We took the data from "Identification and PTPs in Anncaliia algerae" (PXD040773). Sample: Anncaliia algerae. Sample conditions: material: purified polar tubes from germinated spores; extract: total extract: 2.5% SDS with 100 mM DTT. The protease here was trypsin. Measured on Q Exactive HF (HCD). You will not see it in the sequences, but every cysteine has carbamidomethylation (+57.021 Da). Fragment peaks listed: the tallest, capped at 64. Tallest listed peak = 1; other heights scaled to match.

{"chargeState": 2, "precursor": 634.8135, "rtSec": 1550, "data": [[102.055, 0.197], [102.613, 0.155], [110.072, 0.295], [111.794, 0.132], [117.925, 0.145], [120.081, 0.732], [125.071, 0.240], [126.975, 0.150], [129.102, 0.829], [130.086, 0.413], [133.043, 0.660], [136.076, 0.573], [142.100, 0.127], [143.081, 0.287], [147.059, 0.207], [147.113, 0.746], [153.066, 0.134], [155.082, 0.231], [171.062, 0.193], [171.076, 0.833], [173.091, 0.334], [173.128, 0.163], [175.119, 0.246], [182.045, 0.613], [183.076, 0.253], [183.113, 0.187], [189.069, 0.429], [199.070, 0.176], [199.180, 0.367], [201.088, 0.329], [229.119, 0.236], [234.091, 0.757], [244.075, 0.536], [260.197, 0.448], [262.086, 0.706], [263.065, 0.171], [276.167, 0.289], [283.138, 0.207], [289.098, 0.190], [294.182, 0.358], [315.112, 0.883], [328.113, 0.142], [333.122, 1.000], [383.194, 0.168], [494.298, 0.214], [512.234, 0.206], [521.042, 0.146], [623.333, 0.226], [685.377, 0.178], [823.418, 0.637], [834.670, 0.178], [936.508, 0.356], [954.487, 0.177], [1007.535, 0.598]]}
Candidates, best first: {"CTALAEESIFK": "confident, 99%"}
Modified residues: only the fixed ones; Calculated monoisotopic mass: 1267.6118 Da; Mass error: +0.5 ppm; Explained intensity: 57%; Cleavages seen: 7 of 10; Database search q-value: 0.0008; Protein's organism: Anncaliia algerae; Residues whose order the peaks leave open: C1-T2, A5-E6, S8-I9
Peak labels:
imm. E 102.055
imm. F 120.081
y1-H2O 129.102
y1-NH3 130.086
a1 133.043
y1 147.113
internal TA-H2O 155.082
internal TA 173.091
internal AE-H2O 183.076
internal AE 201.088
a2 234.091
b2-H2O 244.075
b2 262.086
y2 294.182
b3-H2O 315.112
b3 333.122
y4 494.298
y5 623.333
y7 823.418
y8 936.508
y9 1007.535